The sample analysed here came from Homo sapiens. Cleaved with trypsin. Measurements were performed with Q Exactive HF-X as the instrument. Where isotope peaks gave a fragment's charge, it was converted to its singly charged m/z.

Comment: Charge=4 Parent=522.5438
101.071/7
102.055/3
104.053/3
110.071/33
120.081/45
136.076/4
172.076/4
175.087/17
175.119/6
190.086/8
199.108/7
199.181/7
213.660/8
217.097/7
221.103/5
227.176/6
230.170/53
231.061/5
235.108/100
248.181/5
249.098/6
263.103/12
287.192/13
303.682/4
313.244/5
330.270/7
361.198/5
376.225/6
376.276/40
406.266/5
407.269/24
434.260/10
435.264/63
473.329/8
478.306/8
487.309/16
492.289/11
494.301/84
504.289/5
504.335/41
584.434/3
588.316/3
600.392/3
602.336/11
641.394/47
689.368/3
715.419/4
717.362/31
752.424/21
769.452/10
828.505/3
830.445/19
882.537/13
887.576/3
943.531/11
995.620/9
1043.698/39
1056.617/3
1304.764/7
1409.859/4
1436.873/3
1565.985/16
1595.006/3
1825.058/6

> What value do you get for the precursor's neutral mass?
Multiplying (m/z − 1.00728) by 4 gives a neutral mass of 2086.146 Da.

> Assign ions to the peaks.
376.28 = y1+ +K(tmt); 504.34 = y2+ +Q; 641.39 = y3+ +H; 769.45 = y4+ +Q; 882.54 = y5+ +I; 995.62 = y6+ +L; 1595.01 = y9+ +EK(tmt)I; 1825.06 = y11+ +DD; 263.10 = b2+ +DF; 487.31 = y2-NH3+; 752.42 = y4-NH3+; 235.11 = a2+; 199.18 = int(IL-CO); 227.18 = int(IL); 231.06 = int(DD); 584.43 = int(K(tmt)IL); 600.39 = int(EK(tmt)I); 602.34 = int(DEK(tmt)); 715.42 = int(DEK(tmt)I); 717.36 = int(DDEK(tmt)); 101.07 = imm(Q); 102.06 = imm(E); 110.07 = imm(H); 120.08 = imm(F); 230.17 = whole tag

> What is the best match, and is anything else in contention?
1. DFDDEK(tmt)ILIQHQK(tmt)	high, 99%